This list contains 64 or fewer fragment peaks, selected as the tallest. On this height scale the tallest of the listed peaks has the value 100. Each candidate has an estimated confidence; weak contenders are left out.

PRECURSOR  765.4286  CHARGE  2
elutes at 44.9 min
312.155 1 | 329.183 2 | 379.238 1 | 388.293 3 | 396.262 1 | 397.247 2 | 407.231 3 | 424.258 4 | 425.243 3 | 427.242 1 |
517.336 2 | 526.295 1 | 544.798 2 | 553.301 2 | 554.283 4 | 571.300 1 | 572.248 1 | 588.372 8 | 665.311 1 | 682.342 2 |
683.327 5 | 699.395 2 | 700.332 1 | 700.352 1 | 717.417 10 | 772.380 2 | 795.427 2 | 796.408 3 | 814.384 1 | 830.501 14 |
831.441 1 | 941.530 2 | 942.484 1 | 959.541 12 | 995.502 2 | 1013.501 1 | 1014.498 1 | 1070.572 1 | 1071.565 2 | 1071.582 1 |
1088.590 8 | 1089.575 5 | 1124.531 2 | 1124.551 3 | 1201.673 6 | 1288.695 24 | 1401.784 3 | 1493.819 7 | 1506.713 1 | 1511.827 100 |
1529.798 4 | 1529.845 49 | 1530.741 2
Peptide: QLSIEELEAEIKK
Probability: 0.99
PTMs: none
Theoretical neutral mass: 1528.8348 Da
Precursor mass error: +5.1 ppm
Matched intensity: 55%
Measured neutral mass: 1528.843 Da
Assigned peaks:
  312.155 b_3-NH3+
  329.183 b_3+
  388.293 y_3+
  424.258 b_4-H2O+
  425.243 b_4-NH3+
  517.336 y_4+
  544.798 y_9++
  553.301 b_5-H2O+
  554.283 b_5-NH3+
  588.372 y_5+
  682.342 b_6-H2O+
  683.327 b_6-NH3+
  700.352 b_6+
  717.417 y_6+
  795.427 b_7-H2O+
  796.408 b_7-NH3+
  830.501 y_7+
  941.530 y_8-H2O+
  942.484 b_8+
  959.541 y_8+
  995.502 b_9-H2O+
  1070.572 y_9-H2O+
  1071.565 y_9-NH3+
  1088.590 y_9+
  1124.551 b_10-H2O+
  1201.673 y_10+
  1288.695 y_11+
  1401.784 y_12+
  1529.845 p+

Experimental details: The origin of the sample is Chryseobacterium nematophagum. Experimental condition: material: culture supernatant (secreted proteins); time: overnight culture; extract: TCA precipitation. Proteolysis: trypsin. Spectra from timsTOF HT.